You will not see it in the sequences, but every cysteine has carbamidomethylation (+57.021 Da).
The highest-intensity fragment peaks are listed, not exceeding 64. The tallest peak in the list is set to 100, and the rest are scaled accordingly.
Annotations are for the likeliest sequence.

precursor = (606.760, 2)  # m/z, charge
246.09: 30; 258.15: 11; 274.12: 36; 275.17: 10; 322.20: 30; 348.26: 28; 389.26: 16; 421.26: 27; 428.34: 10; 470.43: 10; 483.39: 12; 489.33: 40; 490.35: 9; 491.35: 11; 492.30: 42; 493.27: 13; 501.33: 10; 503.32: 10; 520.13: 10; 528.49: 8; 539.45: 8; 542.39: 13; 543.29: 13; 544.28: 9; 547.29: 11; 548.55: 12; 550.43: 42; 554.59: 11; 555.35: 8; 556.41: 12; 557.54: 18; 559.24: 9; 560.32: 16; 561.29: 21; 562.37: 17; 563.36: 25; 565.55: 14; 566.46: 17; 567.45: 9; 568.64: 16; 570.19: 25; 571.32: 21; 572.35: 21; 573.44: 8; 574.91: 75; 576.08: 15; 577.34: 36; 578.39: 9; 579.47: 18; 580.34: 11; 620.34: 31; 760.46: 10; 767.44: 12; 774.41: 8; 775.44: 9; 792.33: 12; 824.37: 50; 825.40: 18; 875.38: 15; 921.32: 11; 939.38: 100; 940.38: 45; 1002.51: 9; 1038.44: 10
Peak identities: 246.09 -> a2 | 274.12 -> b2 | 322.20 -> y2 | 389.26 -> b3 | 421.26 -> y3 | 470.43 -> y8^2 | 492.30 -> y4 | 493.27 -> y4+i | 563.36 -> y9^2 | 620.34 -> y5 | 767.44 -> y6 | 774.41 -> b7-H2O | 792.33 -> b7 | 824.37 -> y7 | 825.40 -> y7+i | 939.38 -> y8 | 940.38 -> y8+i | 1038.44 -> b9
ID: SWDGM(+15.99)QAVM(+15.99)R 99%
Chemical formula: C49H77N15O17S2
Matched intensity: 41%
Cleavages seen: 9 of 9
Taxon: Trypanosoma cruzi
Measured neutral mass: 1211.505 Da

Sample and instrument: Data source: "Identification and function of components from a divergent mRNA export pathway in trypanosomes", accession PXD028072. Species sampled: Trypanosoma cruzi Dm28c. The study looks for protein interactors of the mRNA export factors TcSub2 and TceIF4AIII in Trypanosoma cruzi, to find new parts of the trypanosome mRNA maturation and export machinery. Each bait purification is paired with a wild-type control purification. Experimental condition: strain: Dm28c; genotype: wild type. Protease for the digest: trypsin. The peptides were measured on LTQ Orbitrap XL ETD. The fragment scans are low resolution (about ±0.5 m/z).